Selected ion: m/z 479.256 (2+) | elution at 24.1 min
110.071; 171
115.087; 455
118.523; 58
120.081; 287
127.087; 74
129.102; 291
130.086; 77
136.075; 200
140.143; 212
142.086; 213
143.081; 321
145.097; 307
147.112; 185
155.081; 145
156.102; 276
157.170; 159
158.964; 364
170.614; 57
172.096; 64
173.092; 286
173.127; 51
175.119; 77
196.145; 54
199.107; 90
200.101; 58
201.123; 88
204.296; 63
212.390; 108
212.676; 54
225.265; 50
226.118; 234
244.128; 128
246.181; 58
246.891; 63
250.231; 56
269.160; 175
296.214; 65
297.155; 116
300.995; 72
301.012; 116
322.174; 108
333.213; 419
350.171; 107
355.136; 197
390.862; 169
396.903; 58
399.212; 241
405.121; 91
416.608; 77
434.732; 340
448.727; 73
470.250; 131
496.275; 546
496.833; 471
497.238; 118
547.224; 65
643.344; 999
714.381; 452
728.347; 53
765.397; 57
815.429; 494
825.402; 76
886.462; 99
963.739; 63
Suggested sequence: AATAFYK[Carboxymethyl]K, 0.75 or something else, 0.25
Interpreted peaks: 115.087 a2; 120.081 imm. F; 129.102 y1-H2O; 130.086 y1-NH3; 136.075 imm. Y; 143.081 b2; 145.097 internal AT-CO; 147.112 y1; 155.081 internal AT-H2O; 173.092 internal AT; 226.118 b3-H2O; 244.128 b3; 297.155 b4-H2O; 322.174 y4++; 333.213 y2; 350.171 internal YK[Carboxymethyl]; 399.212 y6-H2O++; 434.732 y7-H2O++; 470.250 parent-H2O++; 496.275 y3; 497.238 internal FYK[Carboxymethyl]; 643.344 y4; 714.381 y5; 815.429 y6; 886.462 y7

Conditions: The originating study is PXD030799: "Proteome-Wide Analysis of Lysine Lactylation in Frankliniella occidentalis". Sample species: Frankliniella sp. BIOUG14947-G11. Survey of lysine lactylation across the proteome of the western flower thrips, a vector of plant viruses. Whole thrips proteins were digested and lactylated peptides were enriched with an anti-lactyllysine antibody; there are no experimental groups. Sample details: material: whole insect; extract: anti-lactyllysine immunoaffinity enrichment. Protein digestion was performed with trypsin. Instrument = Q Exactive HF; fragmentation = HCD.